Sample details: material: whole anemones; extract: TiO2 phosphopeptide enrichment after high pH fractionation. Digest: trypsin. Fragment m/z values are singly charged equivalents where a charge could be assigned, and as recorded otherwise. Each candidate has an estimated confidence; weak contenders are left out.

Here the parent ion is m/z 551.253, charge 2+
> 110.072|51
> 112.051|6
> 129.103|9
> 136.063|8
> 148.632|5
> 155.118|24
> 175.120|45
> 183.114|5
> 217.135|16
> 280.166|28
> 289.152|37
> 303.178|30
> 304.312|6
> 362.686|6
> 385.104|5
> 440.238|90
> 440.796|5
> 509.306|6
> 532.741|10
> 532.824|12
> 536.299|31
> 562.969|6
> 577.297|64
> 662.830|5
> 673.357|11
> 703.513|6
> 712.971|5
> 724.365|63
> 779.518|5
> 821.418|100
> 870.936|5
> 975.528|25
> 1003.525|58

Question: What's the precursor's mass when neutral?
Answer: Using (m/z − 1.00728) × 2, the mass is 1100.491 Da.

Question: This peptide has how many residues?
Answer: Residue count: 8.

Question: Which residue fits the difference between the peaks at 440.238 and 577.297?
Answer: A difference of 137.059 is observed; it matches histidine (H), residue mass 137.059.

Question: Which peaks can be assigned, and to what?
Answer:
imm. H: 110.072
y1: 175.120
b2-98: 183.114
b3-98: 280.166
y4^2: 289.152
y2: 303.178
y5^2: 362.686
y3: 440.238
y4: 577.297
y5: 724.365
y6: 821.418

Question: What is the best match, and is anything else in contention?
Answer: S(+79.97)LPFHHQR
Probability: 0.99